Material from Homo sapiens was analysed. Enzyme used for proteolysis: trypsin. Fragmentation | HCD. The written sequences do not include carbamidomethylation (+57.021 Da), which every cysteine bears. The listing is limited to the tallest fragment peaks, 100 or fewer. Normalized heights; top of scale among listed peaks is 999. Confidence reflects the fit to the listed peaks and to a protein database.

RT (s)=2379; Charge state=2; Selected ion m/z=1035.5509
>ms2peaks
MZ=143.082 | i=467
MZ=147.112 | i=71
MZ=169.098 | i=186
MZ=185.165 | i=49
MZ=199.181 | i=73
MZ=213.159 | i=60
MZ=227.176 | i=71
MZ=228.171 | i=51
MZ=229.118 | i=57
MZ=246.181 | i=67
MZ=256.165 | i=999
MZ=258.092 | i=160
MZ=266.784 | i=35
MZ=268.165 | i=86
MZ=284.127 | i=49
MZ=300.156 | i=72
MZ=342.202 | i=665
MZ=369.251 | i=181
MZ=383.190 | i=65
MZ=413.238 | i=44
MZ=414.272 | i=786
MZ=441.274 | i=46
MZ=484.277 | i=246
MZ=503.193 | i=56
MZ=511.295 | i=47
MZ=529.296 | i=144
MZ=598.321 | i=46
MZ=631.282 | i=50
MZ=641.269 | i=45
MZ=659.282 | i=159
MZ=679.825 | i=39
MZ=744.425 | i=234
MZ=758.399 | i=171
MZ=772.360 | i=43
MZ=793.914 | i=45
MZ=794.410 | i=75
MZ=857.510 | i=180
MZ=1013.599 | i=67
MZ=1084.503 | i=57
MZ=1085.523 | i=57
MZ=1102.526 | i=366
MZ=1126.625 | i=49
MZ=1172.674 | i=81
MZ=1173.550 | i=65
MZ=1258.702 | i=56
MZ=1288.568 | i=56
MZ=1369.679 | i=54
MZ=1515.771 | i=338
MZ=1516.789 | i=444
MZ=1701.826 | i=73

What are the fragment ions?
  143.08 b1
  147.11 y1
  169.10 int. AP
  185.17 int. VI-CO
  199.18 int. LL-CO
  213.16 int. VI
  227.18 int. LL
  228.17 a2
  229.12 int. LD
  246.18 y2
  256.17 b2
  258.09 int. PC
  268.17 int. PAV
  284.13 int. DAP
  300.16 int. LDA
  342.20 int. LLD
  369.25 b3
  383.19 int. DPAV
  413.24 int. LLDA
  414.27 y4
  484.28 b4
  503.19 int. PCSGT
  529.30 y5
  744.43 y7
  758.40 y15²⁺
  793.91 y16²⁺
  794.41 y16²⁺ isotope
  857.51 y8
  1013.60 y10
  1258.70 y13
  1515.77 y15

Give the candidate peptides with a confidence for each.
  (carb)-VLLDAPCSGTGVISKDPAVK (confident, 99%)

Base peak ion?
Peak at m/z 256.165, assigned b2: the first 2 residues (VL), charge 1+.